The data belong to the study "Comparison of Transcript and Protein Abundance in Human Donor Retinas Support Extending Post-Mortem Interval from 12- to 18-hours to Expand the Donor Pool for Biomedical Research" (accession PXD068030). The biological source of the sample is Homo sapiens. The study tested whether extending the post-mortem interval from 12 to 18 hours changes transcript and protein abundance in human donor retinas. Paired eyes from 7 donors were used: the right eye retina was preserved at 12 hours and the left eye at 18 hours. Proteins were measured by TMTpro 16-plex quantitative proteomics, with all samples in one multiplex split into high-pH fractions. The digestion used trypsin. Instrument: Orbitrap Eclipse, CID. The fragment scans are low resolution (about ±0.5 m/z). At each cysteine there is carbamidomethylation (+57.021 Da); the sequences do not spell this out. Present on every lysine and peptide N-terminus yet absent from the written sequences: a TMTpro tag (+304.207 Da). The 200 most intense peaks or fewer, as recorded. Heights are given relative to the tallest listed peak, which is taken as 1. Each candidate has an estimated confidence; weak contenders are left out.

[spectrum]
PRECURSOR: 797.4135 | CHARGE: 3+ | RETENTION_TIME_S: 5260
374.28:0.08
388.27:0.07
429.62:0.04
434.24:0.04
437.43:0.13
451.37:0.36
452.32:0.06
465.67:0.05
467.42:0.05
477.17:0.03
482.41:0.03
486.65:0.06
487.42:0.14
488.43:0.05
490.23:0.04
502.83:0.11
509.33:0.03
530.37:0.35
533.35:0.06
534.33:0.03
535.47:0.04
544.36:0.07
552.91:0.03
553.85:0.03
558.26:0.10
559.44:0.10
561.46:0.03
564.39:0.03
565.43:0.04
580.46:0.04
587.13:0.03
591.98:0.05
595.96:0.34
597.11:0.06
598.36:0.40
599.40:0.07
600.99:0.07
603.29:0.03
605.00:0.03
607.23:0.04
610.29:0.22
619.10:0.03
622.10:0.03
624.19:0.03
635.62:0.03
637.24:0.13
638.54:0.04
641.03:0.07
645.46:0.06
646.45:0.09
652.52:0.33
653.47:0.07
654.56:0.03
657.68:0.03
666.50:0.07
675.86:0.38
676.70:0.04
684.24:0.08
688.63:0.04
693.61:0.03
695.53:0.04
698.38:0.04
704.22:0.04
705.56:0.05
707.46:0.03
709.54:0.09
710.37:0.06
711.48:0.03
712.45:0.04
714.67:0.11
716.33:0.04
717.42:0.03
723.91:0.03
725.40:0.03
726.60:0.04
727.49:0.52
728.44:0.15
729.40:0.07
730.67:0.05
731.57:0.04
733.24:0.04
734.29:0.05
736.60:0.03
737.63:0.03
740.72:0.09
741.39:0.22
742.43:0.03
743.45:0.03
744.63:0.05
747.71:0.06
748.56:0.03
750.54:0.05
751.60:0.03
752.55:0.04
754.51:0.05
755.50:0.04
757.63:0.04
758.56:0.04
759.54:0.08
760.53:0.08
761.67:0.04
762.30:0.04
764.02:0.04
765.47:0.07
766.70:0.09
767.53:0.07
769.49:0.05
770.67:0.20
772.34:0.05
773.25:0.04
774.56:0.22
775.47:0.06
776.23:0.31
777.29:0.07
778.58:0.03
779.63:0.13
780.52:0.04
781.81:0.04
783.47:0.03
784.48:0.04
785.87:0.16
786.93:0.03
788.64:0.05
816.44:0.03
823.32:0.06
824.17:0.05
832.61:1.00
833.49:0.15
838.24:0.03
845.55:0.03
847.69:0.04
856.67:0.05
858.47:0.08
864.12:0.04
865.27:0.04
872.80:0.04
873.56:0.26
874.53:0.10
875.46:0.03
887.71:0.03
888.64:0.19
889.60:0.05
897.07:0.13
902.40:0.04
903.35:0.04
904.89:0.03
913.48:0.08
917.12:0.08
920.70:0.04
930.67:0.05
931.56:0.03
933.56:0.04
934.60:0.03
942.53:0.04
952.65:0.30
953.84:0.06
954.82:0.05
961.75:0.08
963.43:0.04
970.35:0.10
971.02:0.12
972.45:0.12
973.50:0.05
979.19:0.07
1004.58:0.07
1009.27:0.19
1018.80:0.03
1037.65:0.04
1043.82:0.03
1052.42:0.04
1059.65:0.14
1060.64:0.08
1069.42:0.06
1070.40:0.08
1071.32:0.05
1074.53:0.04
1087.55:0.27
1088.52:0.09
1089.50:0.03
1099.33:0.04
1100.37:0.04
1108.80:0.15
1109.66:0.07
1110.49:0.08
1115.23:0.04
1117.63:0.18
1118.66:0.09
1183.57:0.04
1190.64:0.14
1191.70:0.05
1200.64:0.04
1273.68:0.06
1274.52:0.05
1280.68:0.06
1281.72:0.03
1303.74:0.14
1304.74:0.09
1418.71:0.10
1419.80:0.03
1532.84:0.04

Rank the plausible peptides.
EVLQVGEMIDNMEM(+15.99)K
Estimated probability: 0.99
Competing matches: n/a

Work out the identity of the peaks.
mz,ion
434.24,b1
437.43,b5++
451.37,y1
452.32,y1 iso1
530.37,b7++
533.35,b2
595.96,b8++
598.36,y2
599.40,y2 iso1
646.45,b3
652.52,b9++
727.49,y3
728.44,y3 iso1
774.56,b4
775.47,b4 iso1
832.61,b12++
858.47,y4
873.56,b5
874.53,b5 iso1
897.07,b13++
930.67,b6
931.56,b6 iso1
972.45,y5
973.50,y5 iso1
1059.65,b7
1060.64,b7 iso1
1087.55,y6
1088.52,y6 iso1
1190.64,b8
1191.70,b8 iso1
1200.64,y7
1303.74,b9
1304.74,b9 iso1
1418.71,b10
1419.80,b10 iso1
1532.84,b11

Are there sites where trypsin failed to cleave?
There are none.

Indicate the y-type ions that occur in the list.
y1, y2, y3, y4, y5, y6 and y7.